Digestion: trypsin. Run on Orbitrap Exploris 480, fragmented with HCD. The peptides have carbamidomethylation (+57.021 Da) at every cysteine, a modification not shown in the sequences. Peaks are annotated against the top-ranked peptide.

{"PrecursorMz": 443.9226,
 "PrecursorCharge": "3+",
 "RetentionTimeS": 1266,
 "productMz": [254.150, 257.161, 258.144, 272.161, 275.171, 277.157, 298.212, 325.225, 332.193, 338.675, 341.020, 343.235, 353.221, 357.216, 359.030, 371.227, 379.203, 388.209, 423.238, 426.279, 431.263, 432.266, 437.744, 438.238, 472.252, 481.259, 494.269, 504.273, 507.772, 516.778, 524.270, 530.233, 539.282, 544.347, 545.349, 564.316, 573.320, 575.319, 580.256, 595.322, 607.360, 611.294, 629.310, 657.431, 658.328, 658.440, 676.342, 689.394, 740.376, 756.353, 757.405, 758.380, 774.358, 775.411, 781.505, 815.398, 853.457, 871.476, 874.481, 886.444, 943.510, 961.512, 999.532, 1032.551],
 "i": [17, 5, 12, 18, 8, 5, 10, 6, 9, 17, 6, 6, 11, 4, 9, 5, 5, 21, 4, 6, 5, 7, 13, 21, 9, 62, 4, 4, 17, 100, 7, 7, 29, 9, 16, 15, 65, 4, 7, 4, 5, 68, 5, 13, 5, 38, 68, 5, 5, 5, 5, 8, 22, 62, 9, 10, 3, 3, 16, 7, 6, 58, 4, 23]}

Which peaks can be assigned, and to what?
y2+ +QK at 275.171; y3+ +Y at 438.238; y4+ +T at 539.282; y5+ +H at 676.342; y5++ at 338.675; y6+ +V at 775.411; y6++ at 388.209; y7+ +V at 874.481; y7++ at 437.744; y8+ +S at 961.512; y8++ at 481.259; y9+ +A at 1032.551; y9++ at 516.778; y10++ +L at 573.320; b3+ +ALL at 298.212; y2-H2O+ at 257.161; y2-NH3+ at 258.144; y5-H2O+ at 658.328; y6-H2O+ at 757.405; y6-NH3+ at 758.380; y6-H2O++ at 379.203; y8-H2O+ at 943.510; y8-H2O++ at 472.252; y9-H2O++ at 507.772; y10-H2O++ at 564.316; LAS-H2O internal at 254.150; LAS internal at 272.161; ASVV internal at 357.216; LASV internal at 371.227; SVVH internal at 423.238; HTYQ internal at 530.233

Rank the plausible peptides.
ALLASVVHTYQK - very strong